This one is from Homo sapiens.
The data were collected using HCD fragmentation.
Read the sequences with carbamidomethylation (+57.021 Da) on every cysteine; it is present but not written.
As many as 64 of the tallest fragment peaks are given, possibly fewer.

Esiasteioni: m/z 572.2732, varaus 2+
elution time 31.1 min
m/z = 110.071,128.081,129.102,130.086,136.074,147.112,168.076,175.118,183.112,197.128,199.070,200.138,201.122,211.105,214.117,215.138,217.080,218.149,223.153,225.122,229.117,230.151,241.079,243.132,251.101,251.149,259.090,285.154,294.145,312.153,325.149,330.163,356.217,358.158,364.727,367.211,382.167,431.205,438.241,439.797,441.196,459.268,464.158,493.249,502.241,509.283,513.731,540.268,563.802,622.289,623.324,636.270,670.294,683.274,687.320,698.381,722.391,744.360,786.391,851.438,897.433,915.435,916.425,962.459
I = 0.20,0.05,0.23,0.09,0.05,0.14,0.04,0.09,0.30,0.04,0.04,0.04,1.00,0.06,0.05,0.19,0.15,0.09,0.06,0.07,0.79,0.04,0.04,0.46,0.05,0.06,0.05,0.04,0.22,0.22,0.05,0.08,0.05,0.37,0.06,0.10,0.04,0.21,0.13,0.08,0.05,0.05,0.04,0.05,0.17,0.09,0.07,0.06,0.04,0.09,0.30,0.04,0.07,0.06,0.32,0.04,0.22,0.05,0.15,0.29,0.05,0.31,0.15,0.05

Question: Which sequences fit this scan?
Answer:
* VEEVNAAHM(+15.99)K	very high

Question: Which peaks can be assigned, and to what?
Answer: 147.112 -> y1, 294.145 -> y2, 431.205 -> y3, 502.241 -> y4, 687.320 -> y6, 786.391 -> y7, 915.435 -> y8, 229.117 -> b2, 358.158 -> b3, 129.102 -> y1-H2O, 130.086 -> y1-NH3, 230.151 -> y2-CH4SO, 438.241 -> y4-CH4SO, 509.283 -> y5-CH4SO, 623.324 -> y6-CH4SO, 670.294 -> y6-NH3, 722.391 -> y7-CH4SO, 851.438 -> y8-CH4SO, 513.731 -> y9-H2O 2+, 211.105 -> b2-H2O, 201.122 -> a2, 330.163 -> a3, 214.117 -> internal-VN, 241.079 -> internal-EE-H2O, 259.090 -> internal-EE, 285.154 -> internal-VNA, 110.071 -> imm(H)

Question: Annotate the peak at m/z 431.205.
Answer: For m/z 431.205, the assignment is y3: the last 3 residues (HMK), charge 1+.